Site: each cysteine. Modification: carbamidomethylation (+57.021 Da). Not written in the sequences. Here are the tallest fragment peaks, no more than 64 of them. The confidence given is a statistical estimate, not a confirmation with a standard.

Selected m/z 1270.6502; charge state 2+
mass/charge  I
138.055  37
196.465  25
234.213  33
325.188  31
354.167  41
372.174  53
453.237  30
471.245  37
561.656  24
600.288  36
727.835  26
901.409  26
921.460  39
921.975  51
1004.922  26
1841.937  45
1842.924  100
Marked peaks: 1841.937 -> y16, 372.174 -> b3, 471.245 -> b4, 600.288 -> b5, 354.167 -> b3-H2O, 453.237 -> b4-H2O, 325.188 -> int VPQ
Proposed sequence: [Acetyl]-ETVVEVPQVTWEDIGGLEDVKR [very low]
Precursor neutral mass: 2539.286 Da

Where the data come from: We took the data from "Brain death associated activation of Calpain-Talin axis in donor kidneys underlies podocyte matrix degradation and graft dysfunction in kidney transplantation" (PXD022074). The sample analysed here came from Homo sapiens. Experimental condition: run type: fraction series; material: kidney cortex biopsy, pooled; fraction: gel slice 08. enzyme=trypsin. Spectra from Q Exactive HF.